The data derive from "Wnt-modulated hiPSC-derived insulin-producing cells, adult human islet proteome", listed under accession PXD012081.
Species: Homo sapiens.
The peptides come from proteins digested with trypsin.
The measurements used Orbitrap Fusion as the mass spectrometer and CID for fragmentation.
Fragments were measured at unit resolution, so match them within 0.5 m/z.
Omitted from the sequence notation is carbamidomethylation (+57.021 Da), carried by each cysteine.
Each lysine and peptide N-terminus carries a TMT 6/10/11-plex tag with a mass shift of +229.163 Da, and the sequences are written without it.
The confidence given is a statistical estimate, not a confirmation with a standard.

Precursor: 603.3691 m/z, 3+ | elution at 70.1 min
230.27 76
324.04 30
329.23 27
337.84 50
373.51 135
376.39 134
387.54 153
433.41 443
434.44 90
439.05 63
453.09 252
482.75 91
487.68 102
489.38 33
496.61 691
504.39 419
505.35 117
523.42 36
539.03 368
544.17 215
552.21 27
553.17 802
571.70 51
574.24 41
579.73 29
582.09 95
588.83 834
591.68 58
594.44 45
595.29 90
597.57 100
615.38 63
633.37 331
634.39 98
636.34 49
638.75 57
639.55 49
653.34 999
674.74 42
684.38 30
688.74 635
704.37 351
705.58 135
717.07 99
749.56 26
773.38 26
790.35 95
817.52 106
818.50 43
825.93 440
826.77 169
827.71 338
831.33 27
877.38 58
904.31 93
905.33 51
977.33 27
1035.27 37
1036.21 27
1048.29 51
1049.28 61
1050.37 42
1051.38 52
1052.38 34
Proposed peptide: KSVMSLAEAGK (0.99)
Calculated mass: 1807.0846 Da; Precursor mass error: +0.5 ppm; Explained intensity: 68%; Bond coverage: 8 of 10; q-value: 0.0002; Source protein: Calretinin (CALB2, P22676); Location: 245-255; Species: Homo sapiens; Observed mass: 1807.085 Da; Order taken from the database: K1-S2, M4-S5
Peak annotations: y1 at 376.39 | y2 at 433.41 | y3 at 504.39 | y4 at 633.37 | y5 at 704.37 | y6 at 817.52 | b2++ at 337.84 | b3++ at 387.54 | b5++ at 496.61 | b6++ at 553.17 | b7++ at 588.83 | b8++ at 653.34 | b9++ at 688.74 | b10++ at 717.07 | y4-H2O at 615.38 | b6-H2O++ at 544.17 | y7++ or b4++ at 453.09 | b5-H2O++ or b5-NH3++ at 487.68 | precursor-H2O+++ at 597.57 | y2 isotope at 434.44 | y3 isotope at 505.35 | y4 isotope at 634.39 | y6 isotope at 818.50